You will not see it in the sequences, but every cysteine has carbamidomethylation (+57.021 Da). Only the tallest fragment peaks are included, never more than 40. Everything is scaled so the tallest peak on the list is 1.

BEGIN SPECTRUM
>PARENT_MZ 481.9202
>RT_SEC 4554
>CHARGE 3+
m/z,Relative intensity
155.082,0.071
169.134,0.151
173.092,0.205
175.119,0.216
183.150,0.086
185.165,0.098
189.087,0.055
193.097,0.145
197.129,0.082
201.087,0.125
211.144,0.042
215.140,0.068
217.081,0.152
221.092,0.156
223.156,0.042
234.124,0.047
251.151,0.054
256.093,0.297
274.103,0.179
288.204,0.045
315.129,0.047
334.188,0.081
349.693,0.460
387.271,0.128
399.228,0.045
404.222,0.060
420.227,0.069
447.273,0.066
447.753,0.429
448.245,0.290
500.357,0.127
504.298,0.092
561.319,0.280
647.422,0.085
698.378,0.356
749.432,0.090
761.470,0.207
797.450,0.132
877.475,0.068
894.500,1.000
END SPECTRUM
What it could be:
  YGSEIPVHILCR 98%
Mods: only the fixed ones
Formula: C64H102N18O18S
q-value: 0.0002
Protein: Proteasome subunit alpha type (732998, Q1HPR1)
Protein positions: 105-116
Species: Bombyx mori
Neutral mass: 1442.739 Da
Order taken from the database: Y1-G2, S3-E4, I9-C11
Annotation:
- internal PV-CO, 169.134
- y1, 175.119
- internal IP-CO, 183.150
- internal SE-CO, 189.087
- a2, 193.097
- internal PV, 197.129
- internal IP, 211.144
- internal SE, 217.081
- b2, 221.092
- internal HI-CO, 223.156
- internal HI, 251.151
- internal GSE-H2O, 256.093
- internal GSE, 274.103
- internal PVH, 334.188
- y5^2+, 349.693
- y6^2+, 399.228
- internal IPVH, 447.273
- y7^2+, 447.753
- y8^2+, 504.298
- y4, 561.319
- y5, 698.378
- y6, 797.450
- y7-NH3, 877.475
- y7, 894.500
Probably mixed in: AENFIVLR (2+, m/z 481.28): b2 201.087, y2 288.204, b3 315.129, y3 387.271, y4 500.357, y5 647.422, y6 761.470

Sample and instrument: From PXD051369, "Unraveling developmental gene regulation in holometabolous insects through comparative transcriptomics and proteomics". Taxon: Bombyx mori. Conditions of this sample: material: whole animal; time: pupa, day 3 post-pupation; stage: pupa. The proteins were cleaved with trypsin. The instrument in this experiment was Orbitrap Exploris 480; ions were fragmented by HCD.